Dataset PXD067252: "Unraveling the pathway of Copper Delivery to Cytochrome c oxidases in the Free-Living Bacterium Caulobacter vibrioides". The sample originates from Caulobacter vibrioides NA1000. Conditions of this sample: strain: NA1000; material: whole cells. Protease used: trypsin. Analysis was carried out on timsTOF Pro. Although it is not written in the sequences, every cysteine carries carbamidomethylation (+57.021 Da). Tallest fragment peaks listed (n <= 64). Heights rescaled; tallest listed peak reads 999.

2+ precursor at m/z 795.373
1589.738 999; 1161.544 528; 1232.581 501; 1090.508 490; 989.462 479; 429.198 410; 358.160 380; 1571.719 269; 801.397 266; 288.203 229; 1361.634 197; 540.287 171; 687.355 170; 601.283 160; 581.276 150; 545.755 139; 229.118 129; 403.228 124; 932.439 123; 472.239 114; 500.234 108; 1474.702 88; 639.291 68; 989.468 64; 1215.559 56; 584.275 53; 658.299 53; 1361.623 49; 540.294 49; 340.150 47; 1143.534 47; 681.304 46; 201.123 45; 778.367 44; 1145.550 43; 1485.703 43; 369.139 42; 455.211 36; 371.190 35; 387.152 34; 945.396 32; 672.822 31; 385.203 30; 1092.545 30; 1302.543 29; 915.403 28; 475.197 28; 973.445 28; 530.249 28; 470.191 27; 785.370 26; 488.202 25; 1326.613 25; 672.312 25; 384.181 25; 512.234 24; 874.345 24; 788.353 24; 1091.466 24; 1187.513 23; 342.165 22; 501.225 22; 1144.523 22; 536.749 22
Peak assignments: y2 +LR 288.203 | y3 +D 403.228 | y4 +H 540.287 | y5 +F 687.355 | y6 +N 801.397 | y7 +M 932.439 | y8 +G 989.462 | y9 +T 1090.508 | y9++ 545.755 | y10 +A 1161.544 | y10++ 581.276 | y11 +A 1232.581 | y12 +E 1361.623 | y13 +L 1474.702 | b2 +DL 229.118 | b3 +E 358.160 | b4 +A 429.198 | b5 +A 500.234 | b6 +T 601.283 | b7 +G 658.299 | b11 1187.513 | b12 +D 1302.543 | y9-H2O++ 536.749 | y10-H2O 1143.534 | y10-NH3 1144.523 | y11-NH3 1215.559 | y12-H2O++ 672.312 | b3-H2O 340.150 | a2 201.123 | a5 472.239 | p 1589.738
Candidate: DLEAATGMNFHDLR (prob. 0.99)
Modifications: none; Source protein: Endonuclease (CCNA_00579, A0A0H3C426); Location: 553-566; Protein's organism: Caulobacter vibrioides; Residues whose order the peaks leave open: L13-R14